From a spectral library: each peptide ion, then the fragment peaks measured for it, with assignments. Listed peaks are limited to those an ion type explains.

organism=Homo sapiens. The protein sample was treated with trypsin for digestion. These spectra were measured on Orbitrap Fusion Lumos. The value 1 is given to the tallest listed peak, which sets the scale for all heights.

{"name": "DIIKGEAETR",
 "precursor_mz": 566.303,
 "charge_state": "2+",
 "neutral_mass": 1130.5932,
 "peak_mz": [175.118,201.123,229.118,276.165,342.199,395.706,452.248,476.247,605.291,662.310,790.403,903.488],
 "height": [0.203,0.384,0.360,0.221,0.069,0.372,0.151,0.090,0.052,1.000,0.586,0.228],
 "annotation": ["y1","a2","b2","y2","b3","y7^2+","y8^2+","y4","y5","y6","y7","y8"]}
How sure: 99%

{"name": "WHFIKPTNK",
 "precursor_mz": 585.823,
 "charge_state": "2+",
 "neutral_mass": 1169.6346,
 "peak_mz": [110.071,129.102,130.085,147.112,159.091,324.146,459.256,471.208,492.784,569.336,700.431,847.500],
 "height": [0.339,0.617,0.174,0.501,0.234,1.000,0.658,0.273,0.469,0.231,0.242,0.671],
 "annotation": ["immonium H","y1-18","y1-17","y1","immonium W","b2","y4","b3","y8^2+","y5-18","y6","y7"]}
How sure: 99%